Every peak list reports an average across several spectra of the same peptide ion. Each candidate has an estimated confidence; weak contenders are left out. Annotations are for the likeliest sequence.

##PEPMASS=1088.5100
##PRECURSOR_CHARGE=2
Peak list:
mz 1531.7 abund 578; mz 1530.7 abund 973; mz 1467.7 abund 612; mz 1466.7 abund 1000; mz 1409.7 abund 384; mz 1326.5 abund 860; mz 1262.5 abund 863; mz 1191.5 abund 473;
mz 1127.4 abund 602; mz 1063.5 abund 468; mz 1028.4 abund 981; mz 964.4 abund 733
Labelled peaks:
1028.4 → y8
1127.4 → y9
1326.5 → y11
1530.7 → y13
1262.5 → b12
1409.7 → b13
1531.7 → y13 isotope
Ranked matches:
1) ALYNALGFAQVNFSNDM[Oxidation]ER - highly likely
Modifications: oxidation on M17 | Formula: C95H142N26O31S | Theoretical neutral mass: 2175.0055 Da | Residues whose order the peaks leave open: A1-L6, G7-F8, A9-Q10, S14-R19

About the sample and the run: Species of origin: Zea mays. Fragmentation was done with HCD. Low-resolution MS/MS; allow 0.5 m/z on fragment masses.